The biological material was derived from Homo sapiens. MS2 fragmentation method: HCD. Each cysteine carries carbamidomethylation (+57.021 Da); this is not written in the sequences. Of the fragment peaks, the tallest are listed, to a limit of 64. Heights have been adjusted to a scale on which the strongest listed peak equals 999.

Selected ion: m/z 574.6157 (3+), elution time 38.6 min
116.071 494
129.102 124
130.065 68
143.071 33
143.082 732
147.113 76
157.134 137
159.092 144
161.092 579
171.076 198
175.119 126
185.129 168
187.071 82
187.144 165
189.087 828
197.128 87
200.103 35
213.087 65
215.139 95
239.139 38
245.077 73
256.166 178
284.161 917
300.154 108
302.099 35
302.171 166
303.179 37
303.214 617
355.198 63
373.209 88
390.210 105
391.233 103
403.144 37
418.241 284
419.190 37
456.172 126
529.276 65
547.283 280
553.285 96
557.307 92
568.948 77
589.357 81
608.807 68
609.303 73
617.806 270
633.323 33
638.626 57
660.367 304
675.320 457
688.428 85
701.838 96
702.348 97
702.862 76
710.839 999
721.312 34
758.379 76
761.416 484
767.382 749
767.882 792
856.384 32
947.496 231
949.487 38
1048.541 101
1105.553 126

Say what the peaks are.
y1 +K at 147.113 | y2 +R at 303.214 | y3 +D at 418.241 | y4 +E at 547.283 | y5 +L at 660.367 | y6 +T at 761.416 | y7 +W at 947.496 | y8 +T at 1048.541 | y9 +G at 1105.553 | y9++ at 553.285 | y10++ +E at 617.806 | y11++ +D at 675.320 | y12++ +A at 710.839 | y13++ +I at 767.382 | b2 +ST at 189.087 | b3 +I at 302.171 | b4 +A at 373.209 | y1-H2O at 129.102 | y4-H2O at 529.276 | y10-H2O++ at 608.807 | y12-H2O++ at 701.838 | y13-H2O++ at 758.379 | b2-H2O at 171.076 | b3-H2O at 284.161 | b4-H2O at 355.198 | a2 at 161.092 | int(IA-CO) at 157.134 | int(IA) at 185.129 | int(AD) at 187.071 | int(TI-CO) at 187.144 | int(TI-H2O) at 197.128 | int(TI) at 215.139 | int(DE) at 245.077 | int(IAD) at 300.154 | int(DEG) at 302.099 | int(DEGT) at 403.144 | Imm-W at 159.092 | y10-H2O++ isotope at 609.303 | y13++ isotope at 767.882

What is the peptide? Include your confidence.
STIADEGTWTLEDRK - 99%

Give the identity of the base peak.
You are looking at y12++ at m/z 710.839, which corresponds to the last 12 residues (ADEGTWTLEDRK), charge 2+.

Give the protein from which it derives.
NudC domain-containing protein 2 (NUDCD2, Q8WVJ2), residues 69 to 83.

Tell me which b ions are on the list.
b2, b3 and b4.